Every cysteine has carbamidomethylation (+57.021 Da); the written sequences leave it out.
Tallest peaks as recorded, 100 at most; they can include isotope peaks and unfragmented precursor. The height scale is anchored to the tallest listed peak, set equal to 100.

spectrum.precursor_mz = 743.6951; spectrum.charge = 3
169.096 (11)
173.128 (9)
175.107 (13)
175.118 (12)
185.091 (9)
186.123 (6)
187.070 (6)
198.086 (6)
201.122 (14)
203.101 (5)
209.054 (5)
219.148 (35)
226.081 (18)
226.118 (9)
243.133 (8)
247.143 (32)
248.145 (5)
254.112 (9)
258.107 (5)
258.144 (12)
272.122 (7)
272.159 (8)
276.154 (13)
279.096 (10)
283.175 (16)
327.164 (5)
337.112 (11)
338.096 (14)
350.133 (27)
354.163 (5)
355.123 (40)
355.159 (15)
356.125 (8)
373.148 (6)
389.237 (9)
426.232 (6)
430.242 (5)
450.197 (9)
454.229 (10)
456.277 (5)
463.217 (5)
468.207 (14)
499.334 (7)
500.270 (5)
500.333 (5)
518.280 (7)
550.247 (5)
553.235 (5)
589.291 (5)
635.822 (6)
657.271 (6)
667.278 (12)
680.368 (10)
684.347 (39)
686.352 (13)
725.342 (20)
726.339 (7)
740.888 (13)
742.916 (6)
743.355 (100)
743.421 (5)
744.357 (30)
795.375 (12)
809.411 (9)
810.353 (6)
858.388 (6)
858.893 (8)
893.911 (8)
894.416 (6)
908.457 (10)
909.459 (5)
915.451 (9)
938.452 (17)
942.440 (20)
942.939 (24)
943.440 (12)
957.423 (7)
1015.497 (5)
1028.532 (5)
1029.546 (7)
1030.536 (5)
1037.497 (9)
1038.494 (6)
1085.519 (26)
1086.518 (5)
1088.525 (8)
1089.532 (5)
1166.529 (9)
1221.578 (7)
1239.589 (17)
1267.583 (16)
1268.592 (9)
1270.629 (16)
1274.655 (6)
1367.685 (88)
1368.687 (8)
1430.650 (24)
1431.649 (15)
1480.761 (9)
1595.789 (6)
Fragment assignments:
175.118	y1
553.235	y4
667.278	y5
795.375	y6
908.457	y7
1037.497	y8
1166.529	y9
1267.583	y10
1430.650	y11
858.388	y14 2+
893.911	y15 2+
942.440	y16 2+
247.143	b2
219.148	a2
226.118	internal PAG
258.107	internal AGE
355.159	internal PAGE
454.229	internal PAGEV
500.270	internal EEIK
248.145	b2 M+1
858.893	y14 2+ M+1
894.416	y15 2+ M+1
909.459	y7 M+1
942.939	y16 2+ M+1
943.440	y16 2+ M+2
1038.494	y8 M+1
1268.592	y10 M+1
1431.649	y11 M+1
Peptide matches:
  VFVPAGEVYTEEIKNSQM[Dioxidation]R (confidence 85%)
Chemical formula: C97H153N25O33S
Mass error: -6.7 ppm
Intensity explained: 27%
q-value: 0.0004
Source protein: Dihydrolipoamide acetyltransferase component of pyruvate dehydrogenase complex (Fjoh_1552, A5FJN7)
Position in protein: 313-331
Taxon: Flavobacterium johnsoniae
Order not shown by the fragments: V1-F2, G6-V8, S16-M18

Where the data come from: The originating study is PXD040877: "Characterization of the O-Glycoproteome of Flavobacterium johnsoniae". Sample origin: Flavobacterium johnsoniae UW101. Sample conditions: strain: UW101; material: soluble fraction; extract: SDS-PAGE gel bands, trypsin digest. The sample was digested using trypsin. Instrument: Orbitrap Fusion Lumos.